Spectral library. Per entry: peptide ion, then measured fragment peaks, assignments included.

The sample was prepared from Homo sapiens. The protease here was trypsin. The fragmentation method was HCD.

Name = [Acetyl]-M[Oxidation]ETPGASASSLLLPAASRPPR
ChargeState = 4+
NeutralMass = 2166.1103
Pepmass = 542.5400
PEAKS
(155.083) 4 "int(PG)"
(162.060) 7 "a1"
(185.094) 5
(186.089) 4
(190.055) 78 "b1"
(199.182) 27 "int(LL-CO)"
(203.105) 6 "int(ET-CO)"
(213.089) 4 "int(ET-H2O)"
(226.121) 7 "int(PGA)"
(227.178) 16 "int(LL)"
(231.100) 5 "int(ET)"
(295.143) 6
(303.180) 5
(306.207) 4
(313.153) 6 "int(PGAS)"
(315.043) 6
(319.099) 9 "b2"
(342.206) 4 "y6 2+"
(366.182) 4
(374.140) 5
(384.194) 4 "int(PGASA)"
(393.163) 5
(417.738) 4 "y8-NH3 2+"
(418.205) 3
(420.147) 20 "b3"
(426.250) 42 "y8 2+"
(448.141) 7
(459.740) 15
(482.793) 51 "y9 2+"
(496.998) 6
(532.252) 21
(532.787) 4
(533.247) 4
(539.336) 100 "y10 2+"
(571.322) 7
(571.664) 9
(577.334) 16
(583.338) 88 "y18 3+"
(595.878) 31 "y11 2+"
(610.306) 5
(617.021) 10 "y19 3+"
(639.395) 37 "y12 2+"
(645.260) 6 "b6"
(653.327) 4
(664.899) 4
(682.910) 39 "y13 2+"
(685.431) 4
(714.284) 4 "b7-H2O"
(718.429) 11 "y14 2+"
(732.298) 4 "b7"
(742.418) 5
(756.420) 4
(761.946) 15 "y15 2+"
(783.538) 4
(785.313) 4
(797.462) 6 "y16 2+"
(825.979) 11 "y17 2+"
(851.483) 4
(857.448) 40
(860.406) 4
(874.501) 11 "y18 2+"
(895.272) 4
(970.532) 4
(994.342) 7
Assignment confidence: 0.99

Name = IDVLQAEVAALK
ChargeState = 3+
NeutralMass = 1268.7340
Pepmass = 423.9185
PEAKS
(101.071) 26 "imm(Q)"
(102.056) 40 "imm(E)"
(110.072) 20
(115.087) 4
(120.081) 42
(129.066) 8
(129.103) 33 "y1-H2O"
(130.050) 4
(130.065) 5
(130.087) 19 "y1-NH3"
(136.076) 12
(143.118) 4 "int(VA-CO)"
(147.113) 55 "y1"
(155.081) 8
(159.092) 4
(171.113) 11 "int(VA)"
(173.093) 4 "int(AE-CO)"
(175.120) 16
(183.113) 16
(185.165) 13 "int(VL-CO)"
(187.108) 15 "int(DV-CO)"
(197.128) 8
(199.180) 4
(201.087) 14 "int(AE)"
(201.124) 13 "a2"
(207.142) 12
(211.144) 7
(213.160) 11 "int(VL)"
(215.103) 17 "int(DV)"
(217.107) 8
(221.900) 22
(229.118) 44 "b2"
(233.165) 10
(242.150) 40 "int(LQ)"
(260.197) 46 "y2"
(261.160) 8
(282.145) 9 "int(AEV-H2O)"
(300.155) 15 "int(AEV)"
(300.192) 10 "a3"
(313.186) 4 "int(LQA)"
(327.239) 4
(328.187) 100 "b3"
(331.234) 31 "y3"
(341.218) 4 "int(VLQ)"
(350.638) 6
(353.181) 11
(371.194) 4 "int(AEVA)"
(389.180) 8
(402.271) 75 "y4"
(411.187) 4
(413.275) 10 "a4"
(441.271) 25 "b4"
(442.230) 8 "int(LQAE)"
(456.245) 8 "int(DVLQ)"
(501.340) 64 "y5"
(527.283) 9
(569.330) 10 "b5"
(589.348) 8
(612.370) 18 "y6-H2O"
(630.382) 34 "y6"
(635.387) 7
(640.366) 9 "b6"
(701.420) 39 "y7"
(812.451) 8 "y8-NH3"
Assignment confidence: 0.99

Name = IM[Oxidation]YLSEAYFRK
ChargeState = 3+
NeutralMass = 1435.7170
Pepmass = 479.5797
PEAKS
(102.055) 17 "imm(E)"
(110.072) 9
(120.081) 16 "imm(F)"
(125.000) 10
(129.102) 15 "y1-H2O"
(130.087) 10 "y1-NH3"
(133.086) 22
(136.076) 81 "imm(Y)"
(147.102) 12
(147.113) 13 "y1"
(169.026) 12
(169.133) 7
(177.112) 6
(180.102) 100
(191.128) 6
(197.129) 12 "b2-CH4SO"
(201.124) 5 "int(LS)"
(207.113) 6
(213.052) 7
(217.082) 9 "int(SE)"
(219.113) 8
(226.119) 8
(231.063) 32
(244.100) 7
(244.166) 10
(247.107) 8
(249.160) 42 "int(YL-CO)"
(257.079) 8
(261.127) 21 "b2"
(275.089) 32
(277.155) 12 "int(YL)"
(283.112) 24 "int(M[Oxidation]Y-CO)"
(288.171) 6
(303.215) 6 "y2"
(307.177) 9 "y4 2+"
(311.106) 19 "int(M[Oxidation]Y)"
(319.116) 5
(322.187) 12
(333.132) 10
(342.695) 12 "y5 2+"
(360.192) 7 "b3-CH4SO"
(363.143) 5
(385.220) 17
(398.211) 6 "y6-H2O 2+"
(424.190) 28 "b3"
(450.283) 37 "y3"
(450.732) 13 "y7 2+"
(458.248) 13 "p-CH4SO 3+"
(484.288) 17
(485.247) 7
(507.277) 11 "y8 2+"
(537.271) 6 "b4"
(556.291) 10
(560.305) 8 "b5-CH4SO"
(588.807) 21 "y9 2+"
(613.347) 45 "y4"
(630.330) 10 "y10-CH4SO 2+"
(662.321) 15 "y10 2+"
(684.384) 41 "y5"
(772.364) 12
(813.426) 18 "y6"
(882.441) 6 "y7-H2O"
(900.458) 75 "y7"
(1013.541) 21 "y8"
Assignment confidence: 0.99